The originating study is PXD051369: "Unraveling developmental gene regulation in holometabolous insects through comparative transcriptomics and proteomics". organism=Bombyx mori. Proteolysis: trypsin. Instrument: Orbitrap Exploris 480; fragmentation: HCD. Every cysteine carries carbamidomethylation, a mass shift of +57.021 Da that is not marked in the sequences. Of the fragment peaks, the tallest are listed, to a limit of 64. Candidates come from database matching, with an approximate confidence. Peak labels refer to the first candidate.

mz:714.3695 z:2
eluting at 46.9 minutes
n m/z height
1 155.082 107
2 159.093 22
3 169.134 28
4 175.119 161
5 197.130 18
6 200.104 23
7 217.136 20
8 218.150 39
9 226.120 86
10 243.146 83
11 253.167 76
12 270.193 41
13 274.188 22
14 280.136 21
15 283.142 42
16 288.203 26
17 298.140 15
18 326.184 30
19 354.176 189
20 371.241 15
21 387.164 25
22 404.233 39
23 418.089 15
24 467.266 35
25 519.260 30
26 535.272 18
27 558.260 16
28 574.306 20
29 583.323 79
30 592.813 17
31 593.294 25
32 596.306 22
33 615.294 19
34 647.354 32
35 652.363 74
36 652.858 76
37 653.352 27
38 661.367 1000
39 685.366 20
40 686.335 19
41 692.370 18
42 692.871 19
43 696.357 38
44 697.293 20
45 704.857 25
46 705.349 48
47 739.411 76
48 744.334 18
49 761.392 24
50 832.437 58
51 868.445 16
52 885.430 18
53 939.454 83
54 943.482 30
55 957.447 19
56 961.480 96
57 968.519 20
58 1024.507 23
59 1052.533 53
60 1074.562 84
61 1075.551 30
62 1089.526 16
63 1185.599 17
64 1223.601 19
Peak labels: 218.150 (y2 +AK); 404.233 (y3 +W); 519.260 (y4 +D); 647.354 (y5 +K); 761.392 (y6 +N); 832.437 (y7 +A); 961.480 (y8 +E); 1074.562 (y9 +I); 155.082 (b2 +(+26)-AG); 226.120 (b3 +A); 354.176 (b4 +Q); 467.266 (b5 +I); 596.306 (b6 +E); 1024.507 (b10); 1185.599 (y10-17); 592.813 (y10-18^2); 593.294 (y10-17^2); 326.184 (a4); 159.093 (Imm-W)
Suggested sequence: (+26)-AGAQIEANKDWAK
Estimated confidence: 90%
Also possible: none
Modified residues: an acetaldehyde adduct on the N-terminus | Mass error: +2.8 ppm | Explained intensity: 28% | Bond coverage: 10 of 12 | Organism: Bombyx mori | Precursor neutral mass: 1426.724 Da